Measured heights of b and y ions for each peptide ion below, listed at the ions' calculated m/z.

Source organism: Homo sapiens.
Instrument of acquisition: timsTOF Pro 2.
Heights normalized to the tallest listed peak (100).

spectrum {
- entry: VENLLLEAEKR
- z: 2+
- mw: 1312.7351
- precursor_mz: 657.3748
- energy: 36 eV
m/z, Relative, Annotation
343.161, 47, b3
432.257, 17, y3
456.245, 76, b4
503.294, 100, y4
569.329, 42, b5
632.336, 96, y5
745.420, 73, y6
858.504, 34, y7
971.588, 45, y8
1085.631, 61, y9
1214.674, 30, y10
}

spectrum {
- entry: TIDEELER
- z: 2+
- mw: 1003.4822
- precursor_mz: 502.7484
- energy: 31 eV
m/z, Relative, Annotation
304.162, 22, y2
330.166, 28, b3
546.288, 25, y4
675.331, 15, y5
790.358, 100, y6
}

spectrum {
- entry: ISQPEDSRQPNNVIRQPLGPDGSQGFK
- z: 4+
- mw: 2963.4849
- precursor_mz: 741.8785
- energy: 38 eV
m/z, Relative, Annotation
418.201, 100, y8^2
426.235, 41, b4
551.780, 7, y11^2
566.293, 53, y5
623.315, 21, y6
670.304, 54, b6
750.402, 75, y14^2
799.936, 49, y15^2
856.958, 85, y16^2
892.416, 48, y9
962.505, 59, y18^2
1041.496, 33, b9
1065.556, 37, b19^2
1102.553, 26, y11
1318.662, 11, y24^2
}